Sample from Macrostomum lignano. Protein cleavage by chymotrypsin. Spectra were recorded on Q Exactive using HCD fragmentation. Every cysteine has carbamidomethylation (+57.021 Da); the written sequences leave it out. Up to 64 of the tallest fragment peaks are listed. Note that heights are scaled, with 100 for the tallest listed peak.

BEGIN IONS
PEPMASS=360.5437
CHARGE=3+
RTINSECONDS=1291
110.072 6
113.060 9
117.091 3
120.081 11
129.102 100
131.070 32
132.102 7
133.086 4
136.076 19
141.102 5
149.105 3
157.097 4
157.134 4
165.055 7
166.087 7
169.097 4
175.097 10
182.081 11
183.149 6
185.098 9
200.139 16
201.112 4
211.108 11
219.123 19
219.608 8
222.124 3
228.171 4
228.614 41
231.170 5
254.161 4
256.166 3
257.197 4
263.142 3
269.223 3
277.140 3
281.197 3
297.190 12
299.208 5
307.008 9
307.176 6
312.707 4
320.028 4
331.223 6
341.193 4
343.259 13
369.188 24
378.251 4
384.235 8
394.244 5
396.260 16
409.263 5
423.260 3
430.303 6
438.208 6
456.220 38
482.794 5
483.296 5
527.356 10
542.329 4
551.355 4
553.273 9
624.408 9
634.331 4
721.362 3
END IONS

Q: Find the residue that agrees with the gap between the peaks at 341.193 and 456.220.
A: The residue matching the gap of 115.027 is aspartate (D), residue mass 115.027.

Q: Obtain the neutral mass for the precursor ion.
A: The calculation (m/z − 1.00728) × 3 returns 1078.609 Da.

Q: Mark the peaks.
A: 132.102 -> y_1, 157.097 -> a_2, 219.608 -> b_4-H2O 2+, 228.614 -> b_4 2+, 231.170 -> y_2, 277.140 -> b_5 2+, 297.190 -> int(PAK), 299.208 -> int(AKV), 312.707 -> y_6 2+, 341.193 -> b_3, 369.188 -> int(PRD), 394.244 -> int(PPAK), 396.260 -> int(PAKV), 430.303 -> y_4, 438.208 -> b_4-H2O, 456.220 -> b_4, 527.356 -> y_5, 553.273 -> b_5, 624.408 -> y_6, 634.331 -> int(PRDPPA), 721.362 -> b_7

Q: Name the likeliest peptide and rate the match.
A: SPRDPPAKVL (0.99)

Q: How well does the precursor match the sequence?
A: Calculation gives m/z 360.5451, hence an error of -3.9 ppm.